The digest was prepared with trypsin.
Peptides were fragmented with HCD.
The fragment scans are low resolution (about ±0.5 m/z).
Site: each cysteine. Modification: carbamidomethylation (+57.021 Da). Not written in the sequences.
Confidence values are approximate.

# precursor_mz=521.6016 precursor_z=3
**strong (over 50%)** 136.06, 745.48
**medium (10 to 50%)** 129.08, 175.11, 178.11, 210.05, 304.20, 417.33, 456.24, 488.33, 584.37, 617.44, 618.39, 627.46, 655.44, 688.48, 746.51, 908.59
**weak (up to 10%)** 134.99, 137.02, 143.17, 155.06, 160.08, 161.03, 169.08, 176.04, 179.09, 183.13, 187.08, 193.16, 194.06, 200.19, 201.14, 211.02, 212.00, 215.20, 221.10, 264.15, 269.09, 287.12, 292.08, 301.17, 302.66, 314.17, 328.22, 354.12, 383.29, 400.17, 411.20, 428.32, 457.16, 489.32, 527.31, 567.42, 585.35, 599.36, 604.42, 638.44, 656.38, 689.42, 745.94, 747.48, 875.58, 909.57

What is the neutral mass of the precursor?
A neutral mass of 1561.783 Da follows from (m/z − 1.00728) × 3.

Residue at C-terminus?
Arginine (R)

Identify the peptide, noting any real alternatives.
KVGGNAGAYGAEALER (0.99)

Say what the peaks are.
175.11  y1
304.20  y2
417.33  y3
488.33  y4
617.44  y5
688.48  y6
745.48  y7
908.59  y8
143.17  b3 2+
456.24  b5
527.31  b6
584.37  b7
655.44  b8
328.22  b8 2+
875.58  b10
599.36  y5-H2O
567.42  b7-NH3
638.44  b8-NH3
428.32  a5
136.06  imm Y
457.16  b5 iso1
489.32  y4 iso1
585.35  b7 iso1
618.39  y5 iso1
656.38  b8 iso1
689.42  y6 iso1
909.57  y8 iso1

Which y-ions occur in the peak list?
y1, y2, y3, y4, y5, y6, y7 and y8.

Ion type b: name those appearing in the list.
b3, b5, b6, b7, b8 and b10.

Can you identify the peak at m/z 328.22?
It is b8 2+ at m/z 328.22: the first 8 residues (KVGGNAGA), charge 2+.